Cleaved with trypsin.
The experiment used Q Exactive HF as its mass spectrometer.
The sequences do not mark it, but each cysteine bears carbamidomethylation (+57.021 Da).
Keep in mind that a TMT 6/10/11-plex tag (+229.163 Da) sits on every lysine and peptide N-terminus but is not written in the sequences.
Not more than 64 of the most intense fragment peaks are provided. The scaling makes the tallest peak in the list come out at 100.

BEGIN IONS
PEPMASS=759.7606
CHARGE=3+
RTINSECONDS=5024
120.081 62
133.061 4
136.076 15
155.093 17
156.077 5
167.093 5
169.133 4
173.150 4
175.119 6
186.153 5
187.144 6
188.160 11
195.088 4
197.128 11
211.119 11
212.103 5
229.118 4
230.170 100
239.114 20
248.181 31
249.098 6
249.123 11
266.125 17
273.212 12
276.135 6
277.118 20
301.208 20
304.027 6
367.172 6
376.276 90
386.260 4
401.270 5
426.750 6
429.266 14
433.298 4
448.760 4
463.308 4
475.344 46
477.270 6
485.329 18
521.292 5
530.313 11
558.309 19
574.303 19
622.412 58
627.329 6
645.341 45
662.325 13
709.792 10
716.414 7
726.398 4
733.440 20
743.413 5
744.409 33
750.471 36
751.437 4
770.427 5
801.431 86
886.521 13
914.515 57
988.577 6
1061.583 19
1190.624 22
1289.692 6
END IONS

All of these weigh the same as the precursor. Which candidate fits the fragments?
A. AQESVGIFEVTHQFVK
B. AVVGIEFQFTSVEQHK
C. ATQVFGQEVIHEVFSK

The answer is A, AQESVGIFEVTHQFVK. Match counts for b and y ions: 15 for A, 3 for B and 4 for C.

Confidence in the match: 99%
Peaks accounted for:
ion	m/z
tag ion	230.170
y1	376.276
b6	801.431
immonium F	120.081
y3	622.412
b7	914.515
y2	475.344
b4	645.341
y4	750.471
b5	744.409
b9	1190.624
y4-NH3	733.440
int. TH	239.114
int. FE	277.118
b1	301.208
b3	558.309
b8	1061.583
int. HQ	266.125
b2	429.266
a7	886.521
a1	273.212
int. FE-CO	249.123
int. TH-CO	211.119
a3	530.313
a5	716.414
int. QF	276.135
y6	988.577
int. THQ	367.172
b4-H2O	627.329
b10	1289.692
a2	401.270
b5-H2O	726.398
int. EV	229.118